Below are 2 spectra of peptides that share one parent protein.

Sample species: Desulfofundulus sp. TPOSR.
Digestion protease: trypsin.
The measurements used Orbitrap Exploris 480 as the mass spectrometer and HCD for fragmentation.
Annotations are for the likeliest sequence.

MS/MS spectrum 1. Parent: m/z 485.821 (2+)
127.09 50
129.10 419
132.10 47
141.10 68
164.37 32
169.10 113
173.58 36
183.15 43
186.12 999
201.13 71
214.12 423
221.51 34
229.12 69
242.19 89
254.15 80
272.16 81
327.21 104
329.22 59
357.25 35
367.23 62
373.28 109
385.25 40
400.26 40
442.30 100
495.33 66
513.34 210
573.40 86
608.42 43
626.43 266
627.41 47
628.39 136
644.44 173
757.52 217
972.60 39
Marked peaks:
mz,ion
132.10,y1 +I
373.28,y3 +KL
573.40,y5 +SL
644.44,y6 +A
757.52,y7 +L
214.12,b2 +NV
327.21,b3 +L
626.43,y6-H2O
627.41,y6-NH3
186.12,a2
201.13,int(SL)
242.19,int(LK)
254.15,int(LAS-H2O)
272.16,int(LAS)
329.22,int(SLK)
385.25,int(LASL)
400.26,int(ASLK)
442.30,int(SLKL)
Assignment: NVLASLKLI (very high)

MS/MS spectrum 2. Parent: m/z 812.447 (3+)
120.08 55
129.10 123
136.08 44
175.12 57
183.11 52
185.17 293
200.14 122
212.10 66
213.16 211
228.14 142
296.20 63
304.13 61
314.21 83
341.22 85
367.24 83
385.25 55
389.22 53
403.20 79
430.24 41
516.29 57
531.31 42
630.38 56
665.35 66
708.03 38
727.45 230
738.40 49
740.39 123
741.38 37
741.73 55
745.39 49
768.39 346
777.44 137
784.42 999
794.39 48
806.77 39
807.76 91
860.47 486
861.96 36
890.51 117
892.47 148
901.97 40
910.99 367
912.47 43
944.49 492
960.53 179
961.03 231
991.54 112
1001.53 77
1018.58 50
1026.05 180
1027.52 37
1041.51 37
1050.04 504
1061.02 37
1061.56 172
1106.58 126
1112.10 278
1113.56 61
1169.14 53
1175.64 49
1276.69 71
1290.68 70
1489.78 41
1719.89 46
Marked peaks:
mz,ion
777.44,y6
389.22,y6 2+
892.47,y7 +D
991.54,y8 +V
1175.64,y10 +LA
1290.68,y11 +D
738.40,y13 2+ +GK
860.47,y15 2+ +PF
910.99,y16 2+ +T
1026.05,y18 2+ +MV
1061.56,y19 2+ +A
1112.10,y20 2+ +T
741.73,y20 3+
213.16,b2 +VL
314.21,b3 +T
385.25,b4 +A
516.29,b5 +M
960.53,b9
129.10,y1-H2O
901.97,y16-H2O 2+
296.20,b3-H2O
367.24,b4-H2O
185.17,a2
806.77,prec-NH3 3+
304.13,int(TAM)
403.20,int(TAMV)
120.08,imm. F
Assignment: VLTAMVTPFGKDLAVDFQQARK (very high)

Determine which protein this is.
4-hydroxy-tetrahydrodipicolinate synthase (dapA, A0A1M6B6J5, Desulfofundulus thermosubterraneus).

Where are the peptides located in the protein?
VLTAMVTPFGKDLAVDFQQARK (8-29), NVLASLKLI (286-294).

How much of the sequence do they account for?
The covered part amounts to 31 of 294 residues (11%).